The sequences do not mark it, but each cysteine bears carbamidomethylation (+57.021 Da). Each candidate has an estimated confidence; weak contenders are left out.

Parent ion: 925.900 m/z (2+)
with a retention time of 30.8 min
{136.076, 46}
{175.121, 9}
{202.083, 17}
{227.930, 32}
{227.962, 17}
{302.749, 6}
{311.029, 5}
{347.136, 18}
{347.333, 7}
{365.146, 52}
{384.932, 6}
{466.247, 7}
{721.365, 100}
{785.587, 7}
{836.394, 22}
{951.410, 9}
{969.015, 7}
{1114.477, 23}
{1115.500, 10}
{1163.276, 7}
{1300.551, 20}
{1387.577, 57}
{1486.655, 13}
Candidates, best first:
* NSYVSGQ(deam)YDDPASYQR (confidence 98%)
Modifications: deamidation on Q7; Molecular formula: C79H111N21O31; Cleavages seen: 10 of 15; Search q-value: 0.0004
Peaks accounted for:
136.076: imm. Y
175.121: y1
202.083: b2
347.136: b3-H2O
365.146: b3
466.247: y3
721.365: y6
836.394: y7
951.410: y8
1114.477: y9
1300.551: y11
1387.577: y12
1486.655: y13

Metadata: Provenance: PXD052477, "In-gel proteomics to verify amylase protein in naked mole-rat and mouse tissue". The study covers Mus musculus and Heterocephalus glaber. Tissue homogenized in RIPA, SDS-PAGE, gel bands (22-65 kDa) excised, reduced, alkylated, trypsin digested, StageTip cleanup; nanoLC C18 on Orbitrap Exploris 480 with FAIMS (-40/-60 V), DDA top 12. Recorded for this sample: extract: in-gel tryptic digest. Enzyme used for proteolysis: trypsin. Acquisition: HCD on Orbitrap Exploris 480.